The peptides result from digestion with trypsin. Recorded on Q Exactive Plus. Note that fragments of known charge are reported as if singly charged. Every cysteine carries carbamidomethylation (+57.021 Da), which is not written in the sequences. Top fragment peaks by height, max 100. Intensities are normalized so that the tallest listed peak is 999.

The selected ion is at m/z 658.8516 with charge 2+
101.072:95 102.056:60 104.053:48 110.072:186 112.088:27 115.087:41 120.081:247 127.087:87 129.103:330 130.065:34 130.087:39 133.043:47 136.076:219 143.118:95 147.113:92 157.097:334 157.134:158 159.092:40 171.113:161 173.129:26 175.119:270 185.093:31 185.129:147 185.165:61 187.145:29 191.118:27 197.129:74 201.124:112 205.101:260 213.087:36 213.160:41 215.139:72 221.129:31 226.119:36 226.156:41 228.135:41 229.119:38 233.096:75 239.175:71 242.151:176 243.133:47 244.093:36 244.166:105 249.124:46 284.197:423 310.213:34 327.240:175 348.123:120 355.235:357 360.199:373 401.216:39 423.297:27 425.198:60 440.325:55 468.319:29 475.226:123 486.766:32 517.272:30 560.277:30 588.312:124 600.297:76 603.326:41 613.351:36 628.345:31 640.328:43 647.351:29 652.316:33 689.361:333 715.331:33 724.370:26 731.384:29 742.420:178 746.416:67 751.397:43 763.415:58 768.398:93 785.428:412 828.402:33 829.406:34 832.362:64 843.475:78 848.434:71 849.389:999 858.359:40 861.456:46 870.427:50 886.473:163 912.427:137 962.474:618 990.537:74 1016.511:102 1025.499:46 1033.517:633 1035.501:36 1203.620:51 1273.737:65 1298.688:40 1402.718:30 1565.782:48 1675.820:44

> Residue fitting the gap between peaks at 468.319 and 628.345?
Subtraction gives 160.026, which matches the residue mass of cysteine (C) with carbamidomethylation (160.031).

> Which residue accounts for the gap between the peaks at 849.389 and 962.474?
The separation is 113.085, consistent with leucine or isoleucine (L/I) at residue mass 113.084.

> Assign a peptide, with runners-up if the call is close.
LGIAICTIDGQR, fairly high; else LGIAICTLDGQR, very low
The I/L forms fit the peaks equally well.

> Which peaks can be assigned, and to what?
Q immonium = 101.07, R-NH3 immonium = 112.09, C(cam) immonium = 133.04, a(2) = 143.12, int IA-CO = 157.13, b(2) = 171.11, y(1) = 175.12, int IA = 185.13, int TI-CO = 187.15, int TI-H2O = 197.13, int ID-CO = 201.12, int TI = 215.14, int ID = 229.12, int GIA = 242.15, b(3) = 284.20, a(4) = 327.24, b(4) = 355.24, y(3) = 360.20, y(7)++ = 425.20, a(5) = 440.33, b(5) = 468.32, y(4) = 475.23, y(5) = 588.31, b(6) = 628.35, y(6) = 689.36, y(7)-NH3 = 832.36, y(7) = 849.39, y(8) = 962.47, y(9) = 1033.52, y(11) = 1203.62

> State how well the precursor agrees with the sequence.
Theoretical m/z = 658.8532, thus error = -2.4 ppm.

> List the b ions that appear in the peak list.
b2, b3, b4, b5 and b6.

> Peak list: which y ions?
y1, y3, y4, y5, y6, y7, y8, y9 and y11.

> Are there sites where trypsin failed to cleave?
No.